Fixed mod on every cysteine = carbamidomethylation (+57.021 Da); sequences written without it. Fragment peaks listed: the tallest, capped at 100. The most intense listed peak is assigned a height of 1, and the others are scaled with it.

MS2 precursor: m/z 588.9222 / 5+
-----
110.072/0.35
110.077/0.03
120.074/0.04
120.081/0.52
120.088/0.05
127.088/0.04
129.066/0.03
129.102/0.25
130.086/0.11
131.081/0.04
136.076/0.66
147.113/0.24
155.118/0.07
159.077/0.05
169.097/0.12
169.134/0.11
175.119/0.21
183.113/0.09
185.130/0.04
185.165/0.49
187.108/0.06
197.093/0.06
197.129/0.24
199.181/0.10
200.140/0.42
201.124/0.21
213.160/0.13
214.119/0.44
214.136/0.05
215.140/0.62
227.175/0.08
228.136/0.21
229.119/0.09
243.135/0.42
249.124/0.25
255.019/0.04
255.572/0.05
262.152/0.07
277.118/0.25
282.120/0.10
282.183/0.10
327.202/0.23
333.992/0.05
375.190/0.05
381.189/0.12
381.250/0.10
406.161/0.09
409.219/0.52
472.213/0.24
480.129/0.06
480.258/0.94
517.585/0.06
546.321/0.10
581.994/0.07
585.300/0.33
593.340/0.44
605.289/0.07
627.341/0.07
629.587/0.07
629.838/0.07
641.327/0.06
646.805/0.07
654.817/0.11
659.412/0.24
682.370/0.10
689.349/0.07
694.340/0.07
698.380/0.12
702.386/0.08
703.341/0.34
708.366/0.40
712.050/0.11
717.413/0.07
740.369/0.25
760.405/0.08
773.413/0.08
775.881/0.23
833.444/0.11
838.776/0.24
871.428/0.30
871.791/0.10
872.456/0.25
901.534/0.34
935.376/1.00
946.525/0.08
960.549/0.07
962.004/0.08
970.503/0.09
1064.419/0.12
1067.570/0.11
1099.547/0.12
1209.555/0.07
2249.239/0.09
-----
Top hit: VNLVSGHVKTQLIAHDKEVYDIAFSR as its M+1 isotope
Posterior probability: 0.90
Next best: none
Modified residues: none
Molecular formula: C132H211N37O39
Share of listed intensity explained: 40%
Bonds covered: 15 of 25
Source protein: DDB1- and CUL4-associated factor 7 (DCAF7, P61962)
Protein's organism: Homo sapiens
Precursor neutral mass: 2939.575 Da (M+1 peak)
Ions assigned:
175.119: y1
262.152: y2
409.219: y3
480.258: y4
593.340: y5
708.366: y6
871.428: y7
970.503: y8
1099.547: y9
740.369: y12^2
775.881: y13^2
517.585: y13^3
1067.570: y18^2
712.050: y18^3
838.776: y22^3
871.791: y23^3
214.119: b2
327.202: b3
197.093: b2-NH3
282.120: int SGH
381.189: int HDK
110.072: imm(H)
120.081: imm(F)
136.076: imm(Y)

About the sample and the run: Sample: Homo sapiens. Cleaved with trypsin. Fragmentation type: HCD.